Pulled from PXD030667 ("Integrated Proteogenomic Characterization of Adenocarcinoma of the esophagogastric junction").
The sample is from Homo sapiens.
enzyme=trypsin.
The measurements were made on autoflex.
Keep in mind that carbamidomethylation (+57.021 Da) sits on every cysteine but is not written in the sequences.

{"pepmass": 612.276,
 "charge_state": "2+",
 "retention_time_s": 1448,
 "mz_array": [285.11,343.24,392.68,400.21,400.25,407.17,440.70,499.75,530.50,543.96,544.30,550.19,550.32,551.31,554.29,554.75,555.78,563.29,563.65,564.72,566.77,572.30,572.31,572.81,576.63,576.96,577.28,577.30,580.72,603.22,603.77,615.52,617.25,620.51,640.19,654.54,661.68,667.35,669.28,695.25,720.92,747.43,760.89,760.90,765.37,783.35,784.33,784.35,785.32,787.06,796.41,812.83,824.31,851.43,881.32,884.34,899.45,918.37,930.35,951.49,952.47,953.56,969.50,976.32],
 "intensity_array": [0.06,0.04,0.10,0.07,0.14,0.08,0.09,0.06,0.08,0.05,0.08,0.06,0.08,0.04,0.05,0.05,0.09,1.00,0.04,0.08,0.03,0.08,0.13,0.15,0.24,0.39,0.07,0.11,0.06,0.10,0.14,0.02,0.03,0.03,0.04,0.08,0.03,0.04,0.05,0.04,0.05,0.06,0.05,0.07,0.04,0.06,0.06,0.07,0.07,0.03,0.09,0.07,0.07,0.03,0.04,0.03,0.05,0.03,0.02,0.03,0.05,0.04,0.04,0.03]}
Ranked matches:
  RGWS(ph)QEGPVK - 25%
  none of these - 75%
Fragment ions:
- y3, 343.24
- y4, 400.25
- b3, 400.21
- b5, 695.25
- b6, 824.31
- b7, 881.32
- b4-NH3, 550.19
- b7-H3PO4, 783.35
- b8-H3PO4^2+, 440.70
- parent-H3PO4^2+, 563.29
- parent-NH3^2+, 603.77